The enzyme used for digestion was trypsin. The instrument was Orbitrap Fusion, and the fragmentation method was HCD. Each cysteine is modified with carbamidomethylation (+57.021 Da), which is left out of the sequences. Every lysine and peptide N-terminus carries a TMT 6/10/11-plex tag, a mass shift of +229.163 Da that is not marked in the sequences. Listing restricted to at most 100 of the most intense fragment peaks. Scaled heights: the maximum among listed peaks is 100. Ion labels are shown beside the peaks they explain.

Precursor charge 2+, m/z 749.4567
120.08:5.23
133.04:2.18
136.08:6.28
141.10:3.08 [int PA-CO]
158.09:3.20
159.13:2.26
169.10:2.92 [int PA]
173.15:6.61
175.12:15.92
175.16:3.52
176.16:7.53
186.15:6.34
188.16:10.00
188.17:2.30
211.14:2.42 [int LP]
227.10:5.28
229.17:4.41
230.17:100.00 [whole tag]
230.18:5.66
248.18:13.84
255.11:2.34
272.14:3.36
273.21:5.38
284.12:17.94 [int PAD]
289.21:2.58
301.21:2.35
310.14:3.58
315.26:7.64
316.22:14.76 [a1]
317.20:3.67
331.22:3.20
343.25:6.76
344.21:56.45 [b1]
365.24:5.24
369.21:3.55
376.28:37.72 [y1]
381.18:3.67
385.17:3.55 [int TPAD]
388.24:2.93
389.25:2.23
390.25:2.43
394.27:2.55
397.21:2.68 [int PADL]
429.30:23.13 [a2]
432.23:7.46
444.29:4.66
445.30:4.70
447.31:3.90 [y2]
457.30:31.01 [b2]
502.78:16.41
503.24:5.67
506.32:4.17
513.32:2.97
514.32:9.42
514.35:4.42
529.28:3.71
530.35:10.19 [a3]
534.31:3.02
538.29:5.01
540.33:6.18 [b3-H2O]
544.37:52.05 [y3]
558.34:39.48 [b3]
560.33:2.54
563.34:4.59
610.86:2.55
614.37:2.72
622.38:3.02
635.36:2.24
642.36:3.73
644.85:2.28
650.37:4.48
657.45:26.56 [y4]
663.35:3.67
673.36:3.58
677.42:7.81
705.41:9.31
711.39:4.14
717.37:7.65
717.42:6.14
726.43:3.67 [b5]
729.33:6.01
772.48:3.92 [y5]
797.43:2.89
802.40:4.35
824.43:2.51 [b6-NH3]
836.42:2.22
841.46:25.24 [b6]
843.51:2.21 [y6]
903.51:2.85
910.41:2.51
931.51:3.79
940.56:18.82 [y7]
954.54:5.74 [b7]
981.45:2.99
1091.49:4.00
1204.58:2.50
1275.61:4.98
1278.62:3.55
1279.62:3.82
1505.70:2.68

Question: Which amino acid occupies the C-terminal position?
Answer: Lysine, i.e. K.

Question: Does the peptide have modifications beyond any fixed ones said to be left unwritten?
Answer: None.

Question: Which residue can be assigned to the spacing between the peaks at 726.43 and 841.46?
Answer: With a residue mass of 115.03, aspartate (D) matches the gap of 115.03.

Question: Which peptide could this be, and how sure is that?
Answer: NLTPADLPAK (confidence 0.99)

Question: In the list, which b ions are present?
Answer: b1, b2, b3, b5, b6 and b7.